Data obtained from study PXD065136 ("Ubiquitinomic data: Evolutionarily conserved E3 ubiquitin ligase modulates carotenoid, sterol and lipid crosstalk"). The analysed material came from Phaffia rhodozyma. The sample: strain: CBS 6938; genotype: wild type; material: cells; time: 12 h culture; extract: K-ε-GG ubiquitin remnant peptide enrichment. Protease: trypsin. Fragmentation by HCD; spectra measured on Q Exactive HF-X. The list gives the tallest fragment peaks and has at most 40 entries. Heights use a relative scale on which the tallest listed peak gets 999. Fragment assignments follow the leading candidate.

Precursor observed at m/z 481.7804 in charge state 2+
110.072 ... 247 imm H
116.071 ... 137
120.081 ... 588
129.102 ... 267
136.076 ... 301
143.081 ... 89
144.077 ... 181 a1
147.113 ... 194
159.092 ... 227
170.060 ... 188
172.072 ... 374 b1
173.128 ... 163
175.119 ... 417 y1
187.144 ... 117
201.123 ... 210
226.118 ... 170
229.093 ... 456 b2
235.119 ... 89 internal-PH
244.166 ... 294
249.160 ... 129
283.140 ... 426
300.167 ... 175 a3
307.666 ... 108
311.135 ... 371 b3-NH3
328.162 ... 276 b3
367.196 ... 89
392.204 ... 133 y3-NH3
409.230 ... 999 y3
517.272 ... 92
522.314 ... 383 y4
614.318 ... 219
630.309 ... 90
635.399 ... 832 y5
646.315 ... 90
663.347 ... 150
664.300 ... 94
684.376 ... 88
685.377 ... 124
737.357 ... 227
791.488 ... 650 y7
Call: (carb)-QGVLLPHR
Confidence: 90%
Modified residues: carbamylation on the N-terminus
Chemical formula: C42H71N15O11
Calculated mass: 961.5457 Da
Explained intensity: 53%
Cleavages seen: 6 of 7
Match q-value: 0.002
Taxon: Phaffia rhodozyma
Measured neutral mass: 961.546 Da
Order not fixed by the main ion series: P6-H7